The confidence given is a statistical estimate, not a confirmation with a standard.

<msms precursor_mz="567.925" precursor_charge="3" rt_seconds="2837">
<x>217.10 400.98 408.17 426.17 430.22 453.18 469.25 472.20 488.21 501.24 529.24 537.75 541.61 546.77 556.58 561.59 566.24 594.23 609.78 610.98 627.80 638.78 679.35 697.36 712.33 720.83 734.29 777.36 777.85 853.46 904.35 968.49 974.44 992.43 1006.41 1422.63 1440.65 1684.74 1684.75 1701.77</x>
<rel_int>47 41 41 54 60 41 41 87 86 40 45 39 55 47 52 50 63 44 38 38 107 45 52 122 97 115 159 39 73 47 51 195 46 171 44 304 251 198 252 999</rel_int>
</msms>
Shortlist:
- FNWYVDGVEVHNAK + an aluminium ion in place of three protons (+23.958 Da) (site open) [probable]
Neutral mass: 1700.753 Da
Marked peaks:
ion	m/z
prec	1701.77
y12-H2O	1422.63
y12	1440.65
y9	992.43
b12-NH3^2+	734.29
y6	697.36
y12^2+	720.83
y11^2+	627.80
y12-NH3^2+	712.33
y9-NH3^2+	488.21
y13^2+	777.85
y6-H2O	679.35
y8	853.46
y9-H2O	974.44
b4-NH3	594.23
y4	469.25
y10-NH3^2+	537.75

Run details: The sample was digested using trypsin. Recorded on Q Exactive.